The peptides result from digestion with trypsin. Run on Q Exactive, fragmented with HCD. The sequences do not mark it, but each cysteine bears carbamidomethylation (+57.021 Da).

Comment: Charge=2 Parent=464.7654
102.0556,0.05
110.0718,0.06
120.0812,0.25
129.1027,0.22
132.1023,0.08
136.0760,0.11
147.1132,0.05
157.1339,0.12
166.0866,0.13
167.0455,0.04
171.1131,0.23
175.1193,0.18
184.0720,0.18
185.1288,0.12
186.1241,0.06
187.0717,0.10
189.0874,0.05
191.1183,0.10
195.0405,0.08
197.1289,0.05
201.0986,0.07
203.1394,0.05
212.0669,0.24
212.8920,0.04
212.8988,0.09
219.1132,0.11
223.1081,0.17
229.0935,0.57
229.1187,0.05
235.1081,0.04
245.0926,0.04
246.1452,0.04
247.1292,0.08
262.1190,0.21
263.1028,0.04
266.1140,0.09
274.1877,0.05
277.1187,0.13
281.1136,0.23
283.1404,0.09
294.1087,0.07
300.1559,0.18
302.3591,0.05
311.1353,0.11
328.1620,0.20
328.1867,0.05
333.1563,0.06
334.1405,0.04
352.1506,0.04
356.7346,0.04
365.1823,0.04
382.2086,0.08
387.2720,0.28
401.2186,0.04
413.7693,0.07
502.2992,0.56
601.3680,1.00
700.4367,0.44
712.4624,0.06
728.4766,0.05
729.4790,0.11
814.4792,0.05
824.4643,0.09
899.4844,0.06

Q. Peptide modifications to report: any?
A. Negative.

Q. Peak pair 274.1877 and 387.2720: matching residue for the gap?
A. Delta = 113.0843; match: leucine or isoleucine (L/I) (residue mass 113.0841).

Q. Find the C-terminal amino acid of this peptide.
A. R = arginine.

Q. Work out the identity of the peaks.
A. 175.1193 y_1 | 274.1877 y_2 | 387.2720 y_3 | 502.2992 y_4 | 601.3680 y_5 | 700.4367 y_6 | 814.4792 y_7 | 229.0935 b_2 | 328.1620 b_3 | 212.0669 b_2-NH3 | 311.1353 b_3-NH3 | 201.0986 a_2 | 229.1187 internal DL | 328.1867 internal VDL

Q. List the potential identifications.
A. NNVVDLVR (confidence 99%)

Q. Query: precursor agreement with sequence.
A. Error +2.7 ppm vs. calculated m/z 464.7642.

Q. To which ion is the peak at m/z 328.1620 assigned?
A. m/z 328.1620 = b_3; the first 3 residues (NNV), charge 1+.

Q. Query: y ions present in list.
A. y1, y2, y3, y4, y5, y6 and y7.

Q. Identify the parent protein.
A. Phosphate acyltransferase (plsX, Q5ZVP8), residues 322 to 329.